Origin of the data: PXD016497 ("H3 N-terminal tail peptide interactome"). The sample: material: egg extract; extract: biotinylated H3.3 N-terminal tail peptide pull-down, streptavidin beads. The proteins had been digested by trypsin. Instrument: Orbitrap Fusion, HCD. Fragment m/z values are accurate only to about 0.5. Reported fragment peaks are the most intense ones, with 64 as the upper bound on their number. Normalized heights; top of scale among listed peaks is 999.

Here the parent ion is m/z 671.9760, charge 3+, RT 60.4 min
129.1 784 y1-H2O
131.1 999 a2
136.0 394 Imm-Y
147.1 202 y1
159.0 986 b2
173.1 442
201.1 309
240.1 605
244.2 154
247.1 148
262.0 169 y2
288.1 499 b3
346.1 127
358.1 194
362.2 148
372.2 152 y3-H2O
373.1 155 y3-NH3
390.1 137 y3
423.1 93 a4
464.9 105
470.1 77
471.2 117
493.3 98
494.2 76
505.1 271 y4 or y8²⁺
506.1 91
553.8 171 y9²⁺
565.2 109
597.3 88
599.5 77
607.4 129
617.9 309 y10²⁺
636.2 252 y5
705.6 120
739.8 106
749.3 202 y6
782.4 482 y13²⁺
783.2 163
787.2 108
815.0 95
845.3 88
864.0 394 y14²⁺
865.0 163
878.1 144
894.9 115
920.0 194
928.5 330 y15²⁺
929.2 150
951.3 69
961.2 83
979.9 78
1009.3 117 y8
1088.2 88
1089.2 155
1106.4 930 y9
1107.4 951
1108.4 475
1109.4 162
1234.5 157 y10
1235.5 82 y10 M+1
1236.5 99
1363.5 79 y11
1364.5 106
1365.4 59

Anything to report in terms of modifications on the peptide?
No modification to report.

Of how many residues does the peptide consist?
Residues: 17.

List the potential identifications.
SAEYSIEKPMEIMDQDK (secure)

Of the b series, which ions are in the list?
b2 and b3.